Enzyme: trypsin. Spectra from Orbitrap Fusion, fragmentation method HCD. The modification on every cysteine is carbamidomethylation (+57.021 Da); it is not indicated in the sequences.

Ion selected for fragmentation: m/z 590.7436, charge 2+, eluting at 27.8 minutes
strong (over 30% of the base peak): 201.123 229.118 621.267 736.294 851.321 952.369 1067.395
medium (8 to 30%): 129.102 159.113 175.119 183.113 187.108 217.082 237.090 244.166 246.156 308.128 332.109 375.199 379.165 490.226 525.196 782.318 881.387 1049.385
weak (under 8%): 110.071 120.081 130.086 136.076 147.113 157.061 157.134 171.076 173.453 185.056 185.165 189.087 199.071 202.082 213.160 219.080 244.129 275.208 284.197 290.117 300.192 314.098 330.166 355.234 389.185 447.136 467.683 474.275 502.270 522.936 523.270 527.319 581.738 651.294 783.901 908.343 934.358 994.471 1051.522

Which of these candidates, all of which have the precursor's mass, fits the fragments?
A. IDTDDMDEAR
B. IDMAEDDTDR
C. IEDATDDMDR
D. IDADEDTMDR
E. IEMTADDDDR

Which one? A, IDTDDMDEAR.

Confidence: 99%
Assigned peaks:
175.119,y1
246.156,y2
375.199,y3
490.226,y4
621.267,y5
736.294,y6
851.321,y7
952.369,y8
1067.395,y9
229.118,b2
330.166,b3
934.358,y8-H2O
467.683,y8-H2O²⁺
1049.385,y9-H2O
525.196,y9-H2O²⁺
201.123,a2
581.738,precursor-H2O²⁺
189.087,internal DT-CO
199.071,internal DT-H2O
217.082,internal DT
314.098,internal DTD-H2O
332.109,internal DTD
447.136,internal DTDD